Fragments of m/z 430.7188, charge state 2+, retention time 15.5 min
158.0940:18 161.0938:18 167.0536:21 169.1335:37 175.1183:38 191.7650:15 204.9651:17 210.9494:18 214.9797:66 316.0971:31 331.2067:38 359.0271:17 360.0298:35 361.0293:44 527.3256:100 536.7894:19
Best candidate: EGM[Oxidation]PVGVR, 90%
Formula: C35H61N11O12S
Bonds covered: 3 of 7
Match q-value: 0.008
Species: Mycobacterium tuberculosis
Neutral mass: 859.423 Da
Order taken from the database: E1-M3, P4-V5, G6-V7
Fragment ions: y(1)-NH3 at 158.0940, y(1) at 175.1183, b(3)-H2O at 316.0971, y(3) at 331.2067, y(5) at 527.3256

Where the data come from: The biological source of the sample is Mycobacterium tuberculosis. Cells grown statically in Middlebrook 7H9 with OADC, bead-beating lysis, SDS/DTT, 1D SDS-PAGE, in-gel trypsin digestion (fractionated or total load), C18 cleanup; nano-LC C18 with Q Exactive HF, data-dependent top-25 HCD. Sample details: material: cells; medium: Middlebrook 7H9 with OADC; extract: whole-cell lysate, in-gel trypsin digest. Enzyme used for proteolysis: trypsin.